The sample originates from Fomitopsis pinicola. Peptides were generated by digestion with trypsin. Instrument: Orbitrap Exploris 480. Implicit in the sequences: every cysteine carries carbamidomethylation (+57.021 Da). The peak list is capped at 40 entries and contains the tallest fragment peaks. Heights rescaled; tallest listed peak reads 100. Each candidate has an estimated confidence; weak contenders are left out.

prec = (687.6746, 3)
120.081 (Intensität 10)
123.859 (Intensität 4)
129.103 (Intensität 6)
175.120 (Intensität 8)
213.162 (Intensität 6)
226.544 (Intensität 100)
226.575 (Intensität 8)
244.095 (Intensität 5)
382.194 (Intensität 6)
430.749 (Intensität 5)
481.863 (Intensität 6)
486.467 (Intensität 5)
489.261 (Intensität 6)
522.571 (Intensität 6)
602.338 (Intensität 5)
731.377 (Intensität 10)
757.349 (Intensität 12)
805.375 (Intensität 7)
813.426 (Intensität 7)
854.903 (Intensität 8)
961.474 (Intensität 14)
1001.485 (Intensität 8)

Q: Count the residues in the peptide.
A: Peptide length = 16 residues.

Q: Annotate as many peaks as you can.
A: 120.081 (imm. F), 175.120 (y1), 382.194 (b3), 489.261 (y3), 602.338 (y4), 731.377 (y5), 757.349 (b6), 961.474 (y7), 1001.485 (b8)

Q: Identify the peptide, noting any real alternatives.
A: MLHPFMPFVTEELWQR [0.99]

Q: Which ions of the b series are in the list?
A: b3, b6 and b8.

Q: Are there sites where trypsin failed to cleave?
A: No site was missed.

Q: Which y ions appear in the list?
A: y1, y3, y4, y5 and y7.

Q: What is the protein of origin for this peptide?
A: valine--tRNA ligase (DAEQUDRAFT_729015, A0A165NZN4, Daedalea quercina), residues 760 to 775 (not unique: other genes encoding it, 1).